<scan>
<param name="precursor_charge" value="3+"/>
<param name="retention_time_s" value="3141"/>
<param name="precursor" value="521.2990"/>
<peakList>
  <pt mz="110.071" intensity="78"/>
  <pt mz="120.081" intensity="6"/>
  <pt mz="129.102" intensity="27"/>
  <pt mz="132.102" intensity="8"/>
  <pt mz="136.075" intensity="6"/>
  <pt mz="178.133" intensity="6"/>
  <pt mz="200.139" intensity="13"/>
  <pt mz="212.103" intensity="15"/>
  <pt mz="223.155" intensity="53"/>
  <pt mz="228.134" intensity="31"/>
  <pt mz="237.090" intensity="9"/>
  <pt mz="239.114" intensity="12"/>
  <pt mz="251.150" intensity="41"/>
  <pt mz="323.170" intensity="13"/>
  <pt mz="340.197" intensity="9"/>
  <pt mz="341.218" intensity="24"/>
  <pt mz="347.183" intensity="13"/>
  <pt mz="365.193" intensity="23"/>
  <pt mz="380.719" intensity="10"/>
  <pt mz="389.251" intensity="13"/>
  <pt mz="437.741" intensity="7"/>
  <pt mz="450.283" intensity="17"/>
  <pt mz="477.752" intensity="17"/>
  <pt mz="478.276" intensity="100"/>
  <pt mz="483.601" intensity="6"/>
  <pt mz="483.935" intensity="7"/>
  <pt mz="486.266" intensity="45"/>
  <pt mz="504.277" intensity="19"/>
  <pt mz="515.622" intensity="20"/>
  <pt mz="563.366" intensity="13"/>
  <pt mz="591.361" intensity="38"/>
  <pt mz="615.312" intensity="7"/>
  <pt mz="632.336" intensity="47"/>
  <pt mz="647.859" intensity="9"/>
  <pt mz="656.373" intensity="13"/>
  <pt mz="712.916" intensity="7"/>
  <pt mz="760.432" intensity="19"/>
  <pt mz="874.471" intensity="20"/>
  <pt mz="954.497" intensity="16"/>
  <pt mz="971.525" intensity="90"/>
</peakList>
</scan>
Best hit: HINLIPNKQDRTL [0.99]
PTMs: none; Elemental formula: C68H116N22O20; Monoisotopic mass: 1560.8736 Da; Protein: Heat shock protein HSP 90-alpha (HSP90AA1, P07900); Location: 77-89; Species: Homo sapiens; Precursor neutral mass: 1560.875 Da
Fragment annotation:
y_1: 132.102
y_3: 389.251
y_4: 504.277
y_5: 632.336
y_6: 760.432
y_6 2+: 380.719
y_7: 874.471
y_7 2+: 437.741
y_8: 971.525
y_8 2+: 486.266
y_11 2+: 656.373
y_12 2+: 712.916
b_2: 251.150
b_3: 365.193
b_4: 478.276
b_5: 591.361
y_5-NH3: 615.312
y_8-NH3: 954.497
y_8-NH3 2+: 477.752
y_11-NH3 2+: 647.859
b_3-H2O: 347.183
a_2: 223.155
a_4: 450.283
a_5: 563.366
parent-NH3 3+: 515.622
IN-CO internal: 200.139
PN internal: 212.103
IN internal: 228.134
PNK internal: 340.197
INL internal: 341.218
immonium H: 110.071

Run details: The specimen is from Homo sapiens. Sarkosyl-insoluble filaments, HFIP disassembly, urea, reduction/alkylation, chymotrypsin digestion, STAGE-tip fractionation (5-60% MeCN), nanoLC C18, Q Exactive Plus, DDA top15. Sample conditions: material: prefrontal cortex, sarkosyl-insoluble filament extract; clinical group: FTLD-TDP type C; extract: sarkosyl-insoluble, chymotrypsin digest; fraction: 4. Peptides were generated by digestion with chymotrypsin. How were the spectra acquired? On Q Exactive Plus, using HCD.